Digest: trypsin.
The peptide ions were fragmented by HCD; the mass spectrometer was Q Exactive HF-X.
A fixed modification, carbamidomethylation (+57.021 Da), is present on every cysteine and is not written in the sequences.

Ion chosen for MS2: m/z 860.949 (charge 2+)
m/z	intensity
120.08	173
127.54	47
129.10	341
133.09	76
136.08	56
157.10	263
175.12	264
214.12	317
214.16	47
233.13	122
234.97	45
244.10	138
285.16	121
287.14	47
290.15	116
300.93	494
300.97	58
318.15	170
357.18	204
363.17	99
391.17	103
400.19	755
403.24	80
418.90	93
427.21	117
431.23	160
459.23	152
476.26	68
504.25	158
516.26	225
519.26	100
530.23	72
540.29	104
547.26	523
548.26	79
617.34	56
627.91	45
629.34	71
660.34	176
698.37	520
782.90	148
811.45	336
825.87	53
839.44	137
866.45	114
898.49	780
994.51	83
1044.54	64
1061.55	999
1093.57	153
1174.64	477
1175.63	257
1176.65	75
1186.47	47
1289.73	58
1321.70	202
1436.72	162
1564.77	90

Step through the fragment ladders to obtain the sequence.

The uncharged mass of the precursor at m/z 860.949 (2+) is 1719.883 Da.

y ladder as read from the C-terminus, with water plus a proton (19.018) as the base:
y1 175.12: +156.10 = R
y2 290.15: +115.03 = D
y3 427.21: +137.06 = H
y4 540.29: +113.08 = L/I
y6 698.37: +158.08 = perhaps A + S, or G + T (order unknown)
y7 811.45: +113.08 = L/I
y8 898.49: +87.04 = S
y9 1061.55: +163.06 = Y
y10 1174.64: +113.09 = L/I
y11 1321.70: +147.06 = F
y12 1436.72: +115.02 = D
Beyond the last y ion, up to the whole peptide (MH+): 284.17 = perhaps Q + R (order unknown)

b series (read from the N-terminus; start 1.007, a proton):
b 157.10: +156.09 = perhaps R, or G + V (order unknown)
b 214.12: +57.02 = G
b 285.16: +71.04 = A
b 400.19: +115.03 = D
b 547.26: +147.07 = F
b 660.34: +113.08 = L/I

Reading, N- to C-terminus: <gap 156.09>GADFLYSL<gap 158.08>LHDR (unresolved stretches are given as masses). Each L may be isoleucine.

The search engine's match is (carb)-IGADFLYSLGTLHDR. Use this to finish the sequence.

(carb)-I accounts for the 156.09 gap (calc. 156.090).
GT accounts for the 158.08 gap (calc. 158.069).
The peptide's calculated mass is 1719.858 Da.

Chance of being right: 90%
Explained peaks: 120.08 is imm. F, 129.10 is a(1)+, 136.08 is imm. Y, 157.10 is b(1)+, 175.12 is y(1)+, 214.12 is b(2)+, 244.10 is GAD internal, 285.16 is b(3)+, 290.15 is y(2)+, 391.17 is GADF internal, 400.19 is b(4)+, 427.21 is y(3)+, 519.26 is a(5)+, 540.29 is y(4)+, 547.26 is b(5)+, 660.34 is b(6)+, 698.37 is y(6)+, 782.90 is y(14)++, 811.45 is y(7)+, 898.49 is y(8)+, 1044.54 is y(9)-NH3+, 1061.55 is y(9)+, 1174.64 is y(10)+, 1321.70 is y(11)+, 1436.72 is y(12)+